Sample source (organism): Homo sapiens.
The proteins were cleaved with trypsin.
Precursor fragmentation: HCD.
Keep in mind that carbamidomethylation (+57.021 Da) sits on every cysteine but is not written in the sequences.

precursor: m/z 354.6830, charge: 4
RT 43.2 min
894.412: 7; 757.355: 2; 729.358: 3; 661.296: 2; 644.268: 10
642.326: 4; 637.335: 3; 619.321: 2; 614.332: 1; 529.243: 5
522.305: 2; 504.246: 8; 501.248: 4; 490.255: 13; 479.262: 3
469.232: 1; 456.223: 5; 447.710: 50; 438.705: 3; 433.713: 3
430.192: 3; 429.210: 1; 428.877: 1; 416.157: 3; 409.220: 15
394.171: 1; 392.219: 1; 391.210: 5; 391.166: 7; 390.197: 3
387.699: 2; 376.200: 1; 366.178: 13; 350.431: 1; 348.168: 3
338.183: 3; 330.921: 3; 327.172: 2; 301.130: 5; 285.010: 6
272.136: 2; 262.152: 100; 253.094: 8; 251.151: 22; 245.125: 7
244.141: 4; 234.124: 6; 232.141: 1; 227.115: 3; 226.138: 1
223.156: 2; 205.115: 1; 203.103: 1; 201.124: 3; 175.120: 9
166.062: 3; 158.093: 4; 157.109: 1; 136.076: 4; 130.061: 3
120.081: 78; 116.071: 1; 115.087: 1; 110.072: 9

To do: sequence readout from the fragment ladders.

The precursor is at m/z 354.6830, its charge is 4+, and its neutral mass is 1414.703 Da.

Start at 19.018 (water plus a proton) and follow the y series from the C-terminus:
y1 175.120: +156.102 = R
y2 262.152: +87.032 = S
y3 409.220: +147.068 = F
y4 522.305: +113.085 = L/I
y5 637.335: +115.030 = D
Gap from the last y ion to MH+: 778.38 = an unresolved gap

b ladder, read from the N-terminal end, beginning with a proton (1.007):
b2 251.151: +250.144 = perhaps H + L/I (order unknown)
b3 366.178: +115.027 = D
b4 479.262: +113.084 = L/I
b5 642.326: +163.064 = Y
b7 894.412: +252.086 = perhaps D + H (order unknown)

Across the two ladders, b 642.326 to the complement of y 637.335: 137.06 = H

These steps get as far as {250.144}DLYHDLFSR, leaving the gaps open. Read L as L or I.

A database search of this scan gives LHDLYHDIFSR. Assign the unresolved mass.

Gap 250.144 -> LH (250.143)
Total: 1414.699 Da calculated, 1414.703 Da from the precursor.

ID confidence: 0.99
Peak labels:
ion	m/z
immonium H	110.072
immonium F	120.081
immonium Y	136.076
y1-H2O	157.109
y1-NH3	158.093
y1	175.120
y3^2+	205.115
a2	223.156
y2-H2O	244.141
y2-NH3	245.125
b2	251.151
HD internal	253.094
y2	262.152
YH internal	301.130
a3	338.183
b3-H2O	348.168
b3	366.178
y6^2+	387.699
b6^2+	390.197
y3-H2O	391.210
y3	409.220
YHD internal	416.157
b7-H2O^2+	438.705
b7^2+	447.710
y7^2+	469.232
b4	479.262
y4	522.305
HDLY internal	529.243
a5	614.332
y5-H2O	619.321
y5	637.335
b5	642.326
b7	894.412